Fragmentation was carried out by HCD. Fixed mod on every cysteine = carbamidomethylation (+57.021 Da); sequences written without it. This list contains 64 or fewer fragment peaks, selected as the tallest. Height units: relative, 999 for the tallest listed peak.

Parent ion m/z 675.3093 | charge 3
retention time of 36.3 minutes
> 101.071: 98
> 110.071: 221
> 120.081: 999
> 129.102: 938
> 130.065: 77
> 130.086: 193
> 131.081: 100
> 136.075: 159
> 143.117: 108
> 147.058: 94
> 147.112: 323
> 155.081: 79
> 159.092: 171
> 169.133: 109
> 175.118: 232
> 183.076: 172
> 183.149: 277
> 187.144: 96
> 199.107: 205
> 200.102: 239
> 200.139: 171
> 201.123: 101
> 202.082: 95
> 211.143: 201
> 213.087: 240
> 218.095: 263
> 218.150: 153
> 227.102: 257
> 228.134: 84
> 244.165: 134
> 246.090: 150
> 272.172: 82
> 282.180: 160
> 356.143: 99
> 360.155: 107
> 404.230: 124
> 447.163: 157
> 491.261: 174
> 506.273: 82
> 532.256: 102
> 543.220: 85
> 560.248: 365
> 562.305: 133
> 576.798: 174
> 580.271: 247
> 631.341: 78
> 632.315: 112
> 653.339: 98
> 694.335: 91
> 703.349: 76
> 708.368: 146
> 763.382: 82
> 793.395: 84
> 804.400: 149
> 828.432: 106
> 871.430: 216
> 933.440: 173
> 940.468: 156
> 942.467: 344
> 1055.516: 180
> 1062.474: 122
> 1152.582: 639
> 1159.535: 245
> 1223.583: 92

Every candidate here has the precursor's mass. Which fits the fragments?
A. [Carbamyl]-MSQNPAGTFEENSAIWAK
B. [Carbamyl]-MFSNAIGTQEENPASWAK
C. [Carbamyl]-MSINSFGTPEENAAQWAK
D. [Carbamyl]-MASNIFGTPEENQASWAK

D; [Carbamyl]-MASNIFGTPEENQASWAK.

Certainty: very high
Ions assigned:
101.071,imm Q
120.081,imm F
129.102,y1-H2O
130.086,y1-NH3
147.058,a1
147.112,y1
159.092,imm W
200.139,y2-H2O
201.123,y2-NH3
218.095,a2
218.150,y2
246.090,b2
356.143,int(PEE)
404.230,y3
447.163,b4
491.261,y4
532.256,a5
543.220,b5-NH3
560.248,b5
580.271,y10++
804.400,y7
933.440,y8
1062.474,y9
1159.535,y10